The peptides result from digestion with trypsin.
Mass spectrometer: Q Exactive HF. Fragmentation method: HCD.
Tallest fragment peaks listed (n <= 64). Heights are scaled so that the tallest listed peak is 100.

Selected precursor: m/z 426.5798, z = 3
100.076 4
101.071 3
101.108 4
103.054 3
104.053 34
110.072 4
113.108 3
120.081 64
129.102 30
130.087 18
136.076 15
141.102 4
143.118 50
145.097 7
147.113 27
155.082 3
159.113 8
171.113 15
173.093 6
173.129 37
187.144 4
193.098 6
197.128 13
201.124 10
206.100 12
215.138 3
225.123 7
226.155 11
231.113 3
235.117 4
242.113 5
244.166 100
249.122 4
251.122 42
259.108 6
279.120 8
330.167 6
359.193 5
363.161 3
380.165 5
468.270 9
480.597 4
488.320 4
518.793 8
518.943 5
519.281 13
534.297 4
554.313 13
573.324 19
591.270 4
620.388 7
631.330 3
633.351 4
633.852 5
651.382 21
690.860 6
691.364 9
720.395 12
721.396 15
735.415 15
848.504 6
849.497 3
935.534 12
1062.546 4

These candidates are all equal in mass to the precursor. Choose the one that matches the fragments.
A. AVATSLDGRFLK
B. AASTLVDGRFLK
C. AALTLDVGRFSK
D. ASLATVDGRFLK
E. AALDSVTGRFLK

It's A: AVATSLDGRFLK.

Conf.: 0.99
Peak labels:
ion	m/z
Imm-K	101.108
Imm-F	120.081
y1-H2O	129.102
y1-NH3	130.087
a2	143.118
y1	147.113
b2	171.113
y8++	468.270
y9++	518.793
y10++	554.313
y5	620.388
y6	735.415
y7	848.504
y8	935.534
Looks chimeric with: MFTIDPK, charge 2, m/z 426.22; its peaks: y2 244.166, y3 359.193, b3 380.165, y5 573.324, y6 720.395